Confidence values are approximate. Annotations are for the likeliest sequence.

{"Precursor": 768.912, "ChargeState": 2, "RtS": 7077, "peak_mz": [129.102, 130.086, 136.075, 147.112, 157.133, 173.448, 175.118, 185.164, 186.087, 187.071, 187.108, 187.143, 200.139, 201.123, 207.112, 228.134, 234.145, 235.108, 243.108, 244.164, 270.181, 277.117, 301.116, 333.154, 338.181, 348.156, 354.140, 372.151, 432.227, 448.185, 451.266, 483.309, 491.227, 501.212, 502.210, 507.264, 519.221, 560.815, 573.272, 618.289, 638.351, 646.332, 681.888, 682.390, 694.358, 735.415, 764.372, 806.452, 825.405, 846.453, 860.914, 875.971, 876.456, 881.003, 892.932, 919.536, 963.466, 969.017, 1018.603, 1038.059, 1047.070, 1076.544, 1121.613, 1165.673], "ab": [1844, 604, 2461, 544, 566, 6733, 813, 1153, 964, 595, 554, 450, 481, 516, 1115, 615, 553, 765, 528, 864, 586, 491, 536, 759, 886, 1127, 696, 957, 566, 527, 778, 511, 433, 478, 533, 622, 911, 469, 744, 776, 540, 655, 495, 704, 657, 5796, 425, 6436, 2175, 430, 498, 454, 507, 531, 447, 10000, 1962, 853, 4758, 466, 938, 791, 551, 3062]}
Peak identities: 136.075 = imm. Y, 175.118 = y1+, 186.087 = internal GQ, 187.071 = b2+, 200.139 = internal NI-CO, 228.134 = internal NI, 243.108 = internal AGN, 301.116 = internal DGQ, 333.154 = internal GQF, 338.181 = y2+, 354.140 = b4-H2O+, 372.151 = b4+, 432.227 = internal GQFV, 448.185 = internal DGQF, 451.266 = y3+, 491.227 = a5+, 501.212 = b5-H2O+, 519.221 = b5+, 618.289 = b6+, 735.415 = y6+, 806.452 = y7+, 919.536 = y8+, 1018.603 = y9+, 1165.673 = y10+
Candidates:
1) ADGQFVLAGNILYR, very high
Modifications: none; Explained intensity: 56%; Backbone bonds with an ion: 9 of 13; Measured neutral mass: 1535.809 Da; Order taken from the database: A1-D2, G3-Q4, G9-I11

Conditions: The sample: material: cell lysate; treatment: vehicle (DMSO); time: 4 h. Protease: trypsin. Spectra from Orbitrap Fusion.